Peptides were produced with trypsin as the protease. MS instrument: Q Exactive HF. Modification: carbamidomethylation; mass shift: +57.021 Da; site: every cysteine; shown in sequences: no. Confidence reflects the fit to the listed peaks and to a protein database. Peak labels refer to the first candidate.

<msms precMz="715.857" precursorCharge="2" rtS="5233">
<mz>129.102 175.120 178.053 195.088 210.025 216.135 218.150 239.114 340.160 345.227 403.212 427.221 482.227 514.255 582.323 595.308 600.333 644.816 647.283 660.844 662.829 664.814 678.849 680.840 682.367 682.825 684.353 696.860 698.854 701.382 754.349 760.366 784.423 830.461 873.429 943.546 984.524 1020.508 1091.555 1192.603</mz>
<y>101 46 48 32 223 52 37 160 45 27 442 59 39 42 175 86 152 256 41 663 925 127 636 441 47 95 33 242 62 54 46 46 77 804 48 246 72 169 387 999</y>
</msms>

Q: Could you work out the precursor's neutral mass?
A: 1429.699 Da, obtained as 2 × (m/z − 1.00728).

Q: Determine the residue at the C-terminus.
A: Arginine, R.

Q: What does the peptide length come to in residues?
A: Residue count: 12.

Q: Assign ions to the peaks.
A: 175.12 -> y1 +R; 403.21 -> y3 +PM; 647.28 -> y5 +ED; 760.37 -> y6 +L; 1020.51 -> y8 +FL; 1091.56 -> y9 +A; 1192.60 -> y10 +T; 239.11 -> b2 +TH; 340.16 -> b3 +T

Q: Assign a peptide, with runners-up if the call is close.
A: THTAFLLEDPMR (confidence 0.99)

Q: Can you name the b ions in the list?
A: b2 and b3.

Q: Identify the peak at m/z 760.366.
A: The annotation at m/z 760.366 is y6, which stands for the last 6 residues (LEDPMR), charge 1+.